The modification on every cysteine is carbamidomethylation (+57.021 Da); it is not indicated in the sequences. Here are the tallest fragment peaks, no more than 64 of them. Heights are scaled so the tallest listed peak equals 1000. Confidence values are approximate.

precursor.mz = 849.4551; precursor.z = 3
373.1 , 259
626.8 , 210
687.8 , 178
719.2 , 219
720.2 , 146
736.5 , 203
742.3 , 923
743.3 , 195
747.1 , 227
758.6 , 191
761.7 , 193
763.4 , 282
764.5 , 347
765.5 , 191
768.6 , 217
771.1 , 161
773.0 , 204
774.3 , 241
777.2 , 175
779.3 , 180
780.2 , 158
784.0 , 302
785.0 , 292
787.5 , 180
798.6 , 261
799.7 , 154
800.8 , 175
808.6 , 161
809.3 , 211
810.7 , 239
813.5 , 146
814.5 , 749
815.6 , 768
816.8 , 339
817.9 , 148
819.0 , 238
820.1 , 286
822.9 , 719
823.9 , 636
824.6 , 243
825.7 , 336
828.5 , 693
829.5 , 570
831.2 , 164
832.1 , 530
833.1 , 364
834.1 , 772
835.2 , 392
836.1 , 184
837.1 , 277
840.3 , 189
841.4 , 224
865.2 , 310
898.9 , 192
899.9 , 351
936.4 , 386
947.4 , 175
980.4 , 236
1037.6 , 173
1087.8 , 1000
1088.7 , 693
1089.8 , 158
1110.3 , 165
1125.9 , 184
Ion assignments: no assignments
Likeliest peptide: unidentified
Precursor neutral mass: 2545.343 Da

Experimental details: The digestion used trypsin. Fragmentation: CID. Low-resolution MS/MS; allow 0.5 m/z on fragment masses.